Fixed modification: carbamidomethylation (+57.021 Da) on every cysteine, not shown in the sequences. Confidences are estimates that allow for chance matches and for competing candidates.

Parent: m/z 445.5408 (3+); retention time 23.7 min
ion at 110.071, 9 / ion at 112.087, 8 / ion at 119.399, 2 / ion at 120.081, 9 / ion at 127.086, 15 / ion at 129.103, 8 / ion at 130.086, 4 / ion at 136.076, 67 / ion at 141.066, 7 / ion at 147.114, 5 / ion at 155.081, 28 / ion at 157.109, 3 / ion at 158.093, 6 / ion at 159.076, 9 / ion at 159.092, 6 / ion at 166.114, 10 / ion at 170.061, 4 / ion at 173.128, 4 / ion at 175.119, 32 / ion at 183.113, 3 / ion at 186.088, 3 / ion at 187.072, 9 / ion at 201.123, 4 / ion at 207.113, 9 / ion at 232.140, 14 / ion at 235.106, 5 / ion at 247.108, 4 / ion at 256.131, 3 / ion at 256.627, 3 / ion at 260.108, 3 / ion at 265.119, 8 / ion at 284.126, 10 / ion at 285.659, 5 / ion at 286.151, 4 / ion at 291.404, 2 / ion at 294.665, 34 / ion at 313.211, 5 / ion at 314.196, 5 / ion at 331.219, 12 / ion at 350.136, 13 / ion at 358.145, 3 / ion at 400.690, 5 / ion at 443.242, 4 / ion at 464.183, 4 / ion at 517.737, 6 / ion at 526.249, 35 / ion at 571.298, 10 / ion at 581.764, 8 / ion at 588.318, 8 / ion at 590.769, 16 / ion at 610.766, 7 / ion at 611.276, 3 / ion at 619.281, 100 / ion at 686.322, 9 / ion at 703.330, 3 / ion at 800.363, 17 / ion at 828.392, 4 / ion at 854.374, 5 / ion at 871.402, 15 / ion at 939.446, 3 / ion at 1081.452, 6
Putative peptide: PGEYANDQERR, 0.99
Formula: C54H83N19O21
Precursor error: -0.4 ppm
Backbone bonds with an ion: 6 of 10
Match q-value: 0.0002
Source protein: Mannan-binding lectin serine protease 2 (MASP2, O00187)
Position in protein: 36-46
Taxon: Homo sapiens
Neutral mass: 1333.601 Da
Cleavage: one end was not made by the enzyme
Order taken from the database: Y4-D7, Q8-E9
Annotation: {"112.087": "Imm-R-NH3", "127.086": "a2", "136.076": "Imm-Y", "155.081": "b2", "157.109": "y1-H2O", "158.093": "y1-NH3", "159.076": "int(GE-CO)", "166.114": "y2^2+", "175.119": "y1", "186.088": "int(AN)", "187.072": "int(GE)", "207.113": "int(YA-CO)", "235.106": "int(YA)", "256.131": "a3", "284.126": "b3", "285.659": "y4-H2O^2+", "286.151": "y4-NH3^2+", "294.665": "y4^2+", "313.211": "y2-H2O", "314.196": "y2-NH3", "331.219": "y2", "350.136": "int(GEY)", "400.690": "y6-NH3^2+", "443.242": "y3-NH3", "517.737": "y8-NH3^2+", "526.249": "y8^2+", "571.298": "y4-NH3", "581.764": "y9-H2O^2+", "588.318": "y4", "590.769": "y9^2+", "610.766": "y10-NH3^2+", "619.281": "y10^2+", "686.322": "y5-NH3", "800.363": "y6-NH3", "871.402": "y7-NH3"}

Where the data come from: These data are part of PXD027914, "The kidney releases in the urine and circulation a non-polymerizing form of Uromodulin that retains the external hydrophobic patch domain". Species sampled: Homo sapiens. The sample: material: urine; method: Orbitrap Exploris 480, FAIMS 3 compensation voltages, 180 min gradient. Proteins were proteolysed with trypsin. Note that fragmentation was by HCD.